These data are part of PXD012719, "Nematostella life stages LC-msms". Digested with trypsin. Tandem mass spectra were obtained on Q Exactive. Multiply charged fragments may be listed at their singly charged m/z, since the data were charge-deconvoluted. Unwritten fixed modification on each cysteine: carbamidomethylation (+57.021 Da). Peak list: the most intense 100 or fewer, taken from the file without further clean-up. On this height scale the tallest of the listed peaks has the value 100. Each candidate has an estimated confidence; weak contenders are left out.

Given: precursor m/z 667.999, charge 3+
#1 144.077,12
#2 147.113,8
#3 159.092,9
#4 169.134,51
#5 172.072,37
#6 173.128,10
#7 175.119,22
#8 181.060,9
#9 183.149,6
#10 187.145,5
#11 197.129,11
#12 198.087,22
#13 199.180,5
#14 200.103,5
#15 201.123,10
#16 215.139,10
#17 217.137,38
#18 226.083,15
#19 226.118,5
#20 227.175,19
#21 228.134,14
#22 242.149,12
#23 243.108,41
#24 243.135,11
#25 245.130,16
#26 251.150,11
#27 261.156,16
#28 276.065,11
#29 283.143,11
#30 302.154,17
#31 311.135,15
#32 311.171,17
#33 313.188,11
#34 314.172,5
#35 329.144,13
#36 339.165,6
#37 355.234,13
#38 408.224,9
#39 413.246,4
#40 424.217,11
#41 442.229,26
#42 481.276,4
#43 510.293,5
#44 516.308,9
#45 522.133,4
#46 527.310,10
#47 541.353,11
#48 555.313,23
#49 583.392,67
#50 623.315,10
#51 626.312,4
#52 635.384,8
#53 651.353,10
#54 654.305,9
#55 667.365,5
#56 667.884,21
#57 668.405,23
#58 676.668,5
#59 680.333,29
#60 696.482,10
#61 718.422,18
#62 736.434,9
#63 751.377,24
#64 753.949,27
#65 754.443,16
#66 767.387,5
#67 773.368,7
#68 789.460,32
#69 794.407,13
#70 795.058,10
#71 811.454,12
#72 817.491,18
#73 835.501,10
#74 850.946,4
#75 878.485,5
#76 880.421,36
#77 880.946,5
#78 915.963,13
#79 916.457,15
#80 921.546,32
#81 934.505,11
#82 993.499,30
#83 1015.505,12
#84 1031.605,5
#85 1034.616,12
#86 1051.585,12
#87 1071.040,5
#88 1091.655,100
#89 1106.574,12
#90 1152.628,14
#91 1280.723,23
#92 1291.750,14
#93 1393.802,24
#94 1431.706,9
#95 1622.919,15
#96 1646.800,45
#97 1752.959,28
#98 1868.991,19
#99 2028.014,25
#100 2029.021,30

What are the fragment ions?
ion	m/z
y1 +K	147.113
y2 +N	261.156
y3 +F	408.224
y6 +GSA	623.315
y7 +G	680.333
y8 +A	751.377
y9 +E	880.421
y10 +L	993.499
y11 +I	1106.574
y14 +MGH	1431.706
y16 +TN	1646.800
y18²⁺ +AL	915.963
b1 +[Carbamyl]-Q	172.072
b2 +A	243.108
b11²⁺	626.312
b2-NH3	226.083
b3-NH3	339.165
a1	144.077
internal LEA	314.172
y18²⁺ iso1	916.457

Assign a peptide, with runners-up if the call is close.
[Carbamyl]-QALTNMGHILEAGGSAFNK [90%]

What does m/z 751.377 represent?
Identity of m/z 751.377: y8 - the last 8 residues (AGGSAFNK), charge 1+.